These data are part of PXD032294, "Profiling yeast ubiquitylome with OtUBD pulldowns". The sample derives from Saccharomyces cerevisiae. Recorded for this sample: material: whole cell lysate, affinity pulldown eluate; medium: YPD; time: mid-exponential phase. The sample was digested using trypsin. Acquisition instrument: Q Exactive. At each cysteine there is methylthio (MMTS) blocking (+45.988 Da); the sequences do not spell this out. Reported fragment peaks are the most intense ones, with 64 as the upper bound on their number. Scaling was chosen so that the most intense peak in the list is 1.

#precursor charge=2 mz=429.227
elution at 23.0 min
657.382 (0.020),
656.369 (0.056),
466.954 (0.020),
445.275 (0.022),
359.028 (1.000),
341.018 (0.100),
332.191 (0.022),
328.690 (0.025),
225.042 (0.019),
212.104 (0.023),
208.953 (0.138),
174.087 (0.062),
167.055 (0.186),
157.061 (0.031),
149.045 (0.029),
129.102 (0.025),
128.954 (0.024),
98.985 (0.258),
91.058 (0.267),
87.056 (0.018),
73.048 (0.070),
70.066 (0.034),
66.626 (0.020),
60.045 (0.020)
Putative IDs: {"NSPNIANK": "very likely"}
Mods: none; Explained intensity: 11%; Precursor neutral mass: 856.439 Da; Order not shown by the fragments: N1-S2, P3-N4, A6-K8
Marked peaks: 60.045 imm S | 70.066 imm P | 87.056 a1+ | 129.102 y1-H2O+ | 174.087 a2+ | 328.690 y6++ | 332.191 y3+ | 445.275 y4+ | 656.369 y6+